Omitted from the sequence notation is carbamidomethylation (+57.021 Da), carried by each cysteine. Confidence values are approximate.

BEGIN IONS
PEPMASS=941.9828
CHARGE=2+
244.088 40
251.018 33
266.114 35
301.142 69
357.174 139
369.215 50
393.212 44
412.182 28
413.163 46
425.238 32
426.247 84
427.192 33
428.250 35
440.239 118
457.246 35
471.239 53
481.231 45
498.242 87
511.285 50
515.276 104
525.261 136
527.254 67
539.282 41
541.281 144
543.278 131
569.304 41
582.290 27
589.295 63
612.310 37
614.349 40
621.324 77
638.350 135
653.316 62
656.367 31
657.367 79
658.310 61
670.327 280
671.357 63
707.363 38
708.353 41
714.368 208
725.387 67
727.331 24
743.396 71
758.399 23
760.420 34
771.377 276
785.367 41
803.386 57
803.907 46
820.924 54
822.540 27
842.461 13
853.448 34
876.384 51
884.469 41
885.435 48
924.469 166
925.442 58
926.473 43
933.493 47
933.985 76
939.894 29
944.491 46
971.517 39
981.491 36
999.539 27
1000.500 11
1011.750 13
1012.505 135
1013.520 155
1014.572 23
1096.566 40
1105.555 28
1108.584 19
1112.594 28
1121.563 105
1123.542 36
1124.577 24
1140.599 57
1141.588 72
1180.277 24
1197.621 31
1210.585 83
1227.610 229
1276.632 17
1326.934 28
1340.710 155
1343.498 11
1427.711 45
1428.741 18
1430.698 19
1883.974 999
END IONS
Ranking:
- LENVSLSQQLTETQHR (0.99)
Theoretical neutral mass: 1881.9545 Da | Precursor error: -1.8 ppm | Intensity explained: 40% | Backbone bonds with an ion: 13 of 15 | Taxon: Homo sapiens | Neutral mass: 1881.951 Da | Order not fixed by the main ion series: Q14-R16
Assignments: b3 (357.174), y3 (440.239), y8-NH3(2+) (498.242), b5-H2O (525.261), y4 (541.281), b5 (543.278), b6-H2O (638.350), b6 (656.367), y5 (670.327), y12(2+) (714.368), b7-H2O (725.387), b7 (743.396), y6 (771.377), y14(2+) (820.924), b8-H2O (853.448), y7 (884.469), y15(2+) (885.435), b9-H2O (981.491), y8 (1012.505), b10 (1112.594), y9-NH3 (1123.542), y10-NH3 (1210.585), y10 (1227.610), y11 (1340.710), y12 (1427.711)

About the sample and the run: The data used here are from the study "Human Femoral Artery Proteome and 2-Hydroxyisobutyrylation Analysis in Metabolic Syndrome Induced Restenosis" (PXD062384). Source organism: Homo sapiens. Digestion was done with trypsin. Instrument used: timsTOF Pro. The software merged each recognised isotope cluster into one peak at charge 1.